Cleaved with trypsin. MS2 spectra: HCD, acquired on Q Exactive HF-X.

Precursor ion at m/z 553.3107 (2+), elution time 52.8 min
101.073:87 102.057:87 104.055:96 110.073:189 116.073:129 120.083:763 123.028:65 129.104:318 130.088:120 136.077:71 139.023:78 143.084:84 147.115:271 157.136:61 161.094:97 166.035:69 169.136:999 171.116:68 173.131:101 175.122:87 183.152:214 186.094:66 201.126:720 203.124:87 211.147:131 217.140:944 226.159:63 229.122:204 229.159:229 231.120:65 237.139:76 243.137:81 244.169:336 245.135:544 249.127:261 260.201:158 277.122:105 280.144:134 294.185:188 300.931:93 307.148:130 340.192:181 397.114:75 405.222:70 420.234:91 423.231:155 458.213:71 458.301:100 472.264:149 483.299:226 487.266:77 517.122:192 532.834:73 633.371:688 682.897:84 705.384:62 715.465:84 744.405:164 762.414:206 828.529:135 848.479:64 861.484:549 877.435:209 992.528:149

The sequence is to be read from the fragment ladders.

Given a precursor m/z of 553.3107 and a charge of 2+, the neutral mass equals 1104.607 Da.

The y ions, taken from the C-terminus, build up from water plus a proton (19.018):
y1 147.115: +128.097 = K
y2 294.185: +147.070 = F
y3 423.231: +129.046 = E
y5 633.371: +210.140 = a mass that would fit L/I + P
y6 762.414: +129.043 = E
y7 861.484: +99.070 = V
y8 992.528: +131.044 = M
Taking the last y ion from MH+ leaves 113.09 = L/I

Combined: LMVE<gap 210.140>EFK. These steps give only the mass of each gap. Leu and Ile weigh the same, so both are written L.

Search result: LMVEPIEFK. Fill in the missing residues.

PI weighs 210.137, for the gap of 210.140.
Whole peptide: calculated 1104.589 Da, measured 1104.607.

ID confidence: 99%
Assignments: a2 = 217.140 | Imm-F = 120.083 | y5 = 633.371 | y7 = 861.484 | b2 = 245.135 | y1-H2O = 129.104 | y1 = 147.115 | y6 = 762.414 | y2 = 294.185 | int EPI = 340.192 | y6-H2O = 744.405 | y3 = 423.231 | y8 = 992.528 | y1-NH3 = 130.088 | Imm-M = 104.055 | Imm-E = 102.057 | int PIEF = 487.266 | y3-H2O = 405.222